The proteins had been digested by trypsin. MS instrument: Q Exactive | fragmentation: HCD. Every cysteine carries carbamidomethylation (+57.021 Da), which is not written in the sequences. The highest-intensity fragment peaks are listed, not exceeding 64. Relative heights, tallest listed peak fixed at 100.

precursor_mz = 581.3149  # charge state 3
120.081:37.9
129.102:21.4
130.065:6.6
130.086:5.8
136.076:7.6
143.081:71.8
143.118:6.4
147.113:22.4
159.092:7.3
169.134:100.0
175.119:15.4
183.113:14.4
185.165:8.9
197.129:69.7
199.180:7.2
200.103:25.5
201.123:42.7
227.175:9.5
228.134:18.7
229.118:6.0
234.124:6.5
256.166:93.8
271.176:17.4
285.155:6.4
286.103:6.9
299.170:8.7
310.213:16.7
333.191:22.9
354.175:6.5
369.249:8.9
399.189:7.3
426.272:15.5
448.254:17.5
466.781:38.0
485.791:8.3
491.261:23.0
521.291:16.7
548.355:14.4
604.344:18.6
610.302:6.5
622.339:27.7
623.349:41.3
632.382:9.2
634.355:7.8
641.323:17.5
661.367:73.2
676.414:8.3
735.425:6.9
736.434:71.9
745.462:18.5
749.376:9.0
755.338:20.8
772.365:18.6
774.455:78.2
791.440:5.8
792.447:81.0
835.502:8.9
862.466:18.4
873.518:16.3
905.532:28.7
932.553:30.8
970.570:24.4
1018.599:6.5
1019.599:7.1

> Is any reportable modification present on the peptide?
No, there is none to report.

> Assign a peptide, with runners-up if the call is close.
LNNGLEMPVLGLGTWK
Reliability: almost certain, 99%

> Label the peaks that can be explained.
m/z 129.102: y1-H2O
m/z 130.086: y1-NH3
m/z 147.113: y1
m/z 159.092: imm W
m/z 228.134: b2
m/z 285.155: int. NGL
m/z 310.213: int. PVL
m/z 333.191: y2
m/z 485.791: y9^2
m/z 491.261: y4
m/z 604.344: y5
m/z 641.323: b6
m/z 661.367: y6
m/z 755.338: b7-NH3
m/z 772.365: b7
m/z 774.455: y7
m/z 873.518: y8
m/z 970.570: y9

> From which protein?
NADP-dependent oxidoreductase domain-containing protein (NEMVEDRAFT_v1g181888, A7RTW5), residues 6 to 21 (other genes whose proteins hold it: 1).

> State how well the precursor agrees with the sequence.
The m/z should be 581.3150 in theory, so the error is -0.2 ppm.

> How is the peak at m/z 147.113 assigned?
m/z 147.113 corresponds to y1, i.e. the last residue (K), charge 1+.